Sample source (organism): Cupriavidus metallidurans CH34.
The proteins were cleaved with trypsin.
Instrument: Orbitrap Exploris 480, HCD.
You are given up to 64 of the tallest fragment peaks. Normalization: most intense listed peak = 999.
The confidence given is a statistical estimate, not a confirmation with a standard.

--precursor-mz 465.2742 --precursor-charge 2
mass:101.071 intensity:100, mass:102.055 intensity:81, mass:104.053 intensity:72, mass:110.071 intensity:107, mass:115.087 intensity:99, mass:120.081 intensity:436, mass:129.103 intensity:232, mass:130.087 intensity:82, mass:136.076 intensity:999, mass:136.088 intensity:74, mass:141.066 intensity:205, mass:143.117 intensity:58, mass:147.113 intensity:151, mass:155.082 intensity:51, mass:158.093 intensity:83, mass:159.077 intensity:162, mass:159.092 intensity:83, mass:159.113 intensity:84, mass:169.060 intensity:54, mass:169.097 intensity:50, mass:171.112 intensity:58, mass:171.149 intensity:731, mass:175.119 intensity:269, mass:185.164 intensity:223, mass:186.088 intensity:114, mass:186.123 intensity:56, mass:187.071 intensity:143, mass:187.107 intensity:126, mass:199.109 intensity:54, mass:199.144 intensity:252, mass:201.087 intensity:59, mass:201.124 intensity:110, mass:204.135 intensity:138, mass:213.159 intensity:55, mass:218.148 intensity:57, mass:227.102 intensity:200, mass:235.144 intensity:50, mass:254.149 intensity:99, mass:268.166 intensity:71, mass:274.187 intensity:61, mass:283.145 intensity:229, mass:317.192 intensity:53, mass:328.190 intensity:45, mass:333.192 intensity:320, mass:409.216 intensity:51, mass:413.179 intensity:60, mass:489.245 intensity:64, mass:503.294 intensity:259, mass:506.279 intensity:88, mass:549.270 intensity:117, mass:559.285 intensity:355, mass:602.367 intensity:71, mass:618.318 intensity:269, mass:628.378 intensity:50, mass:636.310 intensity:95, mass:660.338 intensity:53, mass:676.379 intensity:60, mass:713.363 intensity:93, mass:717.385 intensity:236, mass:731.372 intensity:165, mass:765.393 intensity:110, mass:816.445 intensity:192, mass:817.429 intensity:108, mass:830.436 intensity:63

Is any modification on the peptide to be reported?
No, there is none to report.

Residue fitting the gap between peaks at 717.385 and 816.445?
The observed gap, 99.060, agrees with the residue mass of valine (V), 99.068.

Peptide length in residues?
Residue count: 9.

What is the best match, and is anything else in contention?
LVDVGATVR
Reliability: confident

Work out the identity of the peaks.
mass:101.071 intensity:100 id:none, mass:102.055 intensity:81 id:none, mass:104.053 intensity:72 id:none, mass:110.071 intensity:107 id:none, mass:115.087 intensity:99 id:none, mass:120.081 intensity:436 id:none, mass:129.103 intensity:232 id:none, mass:130.087 intensity:82 id:none, mass:136.076 intensity:999 id:none, mass:136.088 intensity:74 id:none, mass:141.066 intensity:205 id:none, mass:143.117 intensity:58 id:none, mass:147.113 intensity:151 id:none, mass:155.082 intensity:51 id:none, mass:158.093 intensity:83 id:y1-NH3, mass:159.077 intensity:162 id:none, mass:159.092 intensity:83 id:none, mass:159.113 intensity:84 id:none, mass:169.060 intensity:54 id:none, mass:169.097 intensity:50 id:none, mass:171.112 intensity:58 id:none, mass:171.149 intensity:731 id:none, mass:175.119 intensity:269 id:y1, mass:185.164 intensity:223 id:a2, mass:186.088 intensity:114 id:none, mass:186.123 intensity:56 id:none, mass:187.071 intensity:143 id:none, mass:187.107 intensity:126 id:none, mass:199.109 intensity:54 id:none, mass:199.144 intensity:252 id:none, mass:201.087 intensity:59 id:none, mass:201.124 intensity:110 id:none, mass:204.135 intensity:138 id:none, mass:213.159 intensity:55 id:b2, mass:218.148 intensity:57 id:none, mass:227.102 intensity:200 id:none, mass:235.144 intensity:50 id:none, mass:254.149 intensity:99 id:none, mass:268.166 intensity:71 id:none, mass:274.187 intensity:61 id:y2, mass:283.145 intensity:229 id:none, mass:317.192 intensity:53 id:none, mass:328.190 intensity:45 id:b3, mass:333.192 intensity:320 id:none, mass:409.216 intensity:51 id:none, mass:413.179 intensity:60 id:none, mass:489.245 intensity:64 id:none, mass:503.294 intensity:259 id:y5, mass:506.279 intensity:88 id:none, mass:549.270 intensity:117 id:none, mass:559.285 intensity:355 id:none, mass:602.367 intensity:71 id:y6, mass:618.318 intensity:269 id:none, mass:628.378 intensity:50 id:none, mass:636.310 intensity:95 id:none, mass:660.338 intensity:53 id:none, mass:676.379 intensity:60 id:none, mass:713.363 intensity:93 id:none, mass:717.385 intensity:236 id:y7, mass:731.372 intensity:165 id:none, mass:765.393 intensity:110 id:none, mass:816.445 intensity:192 id:y8, mass:817.429 intensity:108 id:none, mass:830.436 intensity:63 id:none

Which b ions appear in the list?
b2 and b3.